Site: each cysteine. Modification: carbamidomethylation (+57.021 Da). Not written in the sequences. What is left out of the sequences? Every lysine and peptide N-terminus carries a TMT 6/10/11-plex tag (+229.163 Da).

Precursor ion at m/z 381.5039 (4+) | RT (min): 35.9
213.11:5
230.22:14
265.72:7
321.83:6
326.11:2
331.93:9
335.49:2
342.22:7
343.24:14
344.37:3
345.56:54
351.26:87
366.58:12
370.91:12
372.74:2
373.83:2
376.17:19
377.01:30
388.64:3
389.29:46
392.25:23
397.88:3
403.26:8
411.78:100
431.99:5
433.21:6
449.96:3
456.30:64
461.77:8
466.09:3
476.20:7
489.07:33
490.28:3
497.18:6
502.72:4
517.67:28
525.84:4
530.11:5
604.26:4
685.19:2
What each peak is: 376.17 [y1], 433.21 [y2], 392.25 [y5++], 343.24 [b1], 456.30 [b2], 370.91 [b4++], 331.93 [b6+++], 377.01 [precursor-H2O++++]
What it could be:
* LLQRPRPGK - near certain, 99%
Calculated mass: 1521.9873 Da; Precursor error: -0.5 ppm; Matched intensity: 27%; Bonds covered: 6 of 8; Protein: Caskin-1 (Caskin1, Q6P9K8); Location: 22-30

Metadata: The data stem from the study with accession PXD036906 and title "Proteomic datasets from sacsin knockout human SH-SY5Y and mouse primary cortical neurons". Sample source (organism): Mus musculus. The digesting enzyme was trypsin. Note that fragmentation was by CID. Fragment tolerance: 0.5 m/z.